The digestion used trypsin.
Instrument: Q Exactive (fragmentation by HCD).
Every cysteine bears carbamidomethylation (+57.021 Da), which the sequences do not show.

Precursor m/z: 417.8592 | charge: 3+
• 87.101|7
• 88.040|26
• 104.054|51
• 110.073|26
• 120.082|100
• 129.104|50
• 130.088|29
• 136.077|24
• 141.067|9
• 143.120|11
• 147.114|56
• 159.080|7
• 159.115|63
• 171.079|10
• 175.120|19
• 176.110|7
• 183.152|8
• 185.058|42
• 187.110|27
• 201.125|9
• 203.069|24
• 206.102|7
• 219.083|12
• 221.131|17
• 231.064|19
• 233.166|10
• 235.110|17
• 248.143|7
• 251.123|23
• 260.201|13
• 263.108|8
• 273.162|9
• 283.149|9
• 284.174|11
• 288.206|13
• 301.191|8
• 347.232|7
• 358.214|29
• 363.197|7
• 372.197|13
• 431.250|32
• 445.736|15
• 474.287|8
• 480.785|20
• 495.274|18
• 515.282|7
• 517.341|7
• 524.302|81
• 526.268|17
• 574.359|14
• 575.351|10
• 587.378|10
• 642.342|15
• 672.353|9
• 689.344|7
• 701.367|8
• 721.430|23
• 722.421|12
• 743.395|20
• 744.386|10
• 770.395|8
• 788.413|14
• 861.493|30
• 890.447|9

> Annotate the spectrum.
y1 147.114 | y3 301.191 | y4 358.214 | y5 495.274 | y5++ 248.143 | y6 642.342 | y7 743.395 | y7++ 372.197 | y8++ 445.736 | b2 231.064 | y1-H2O 129.104 | y1-NH3 130.088 | y2-NH3 187.110 | y7-H2O++ 363.197 | a1 88.040 | a2 203.069 | M immonium 104.054 | H immonium 110.073 | F immonium 120.082

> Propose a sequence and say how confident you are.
{"DDMFTFHGPGK": "99%"}

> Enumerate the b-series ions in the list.
b2.

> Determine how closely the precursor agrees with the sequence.
Error +13.4 ppm vs. calculated m/z 417.8536.

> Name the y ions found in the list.
y1, y3, y4, y5, y6, y7 and y8.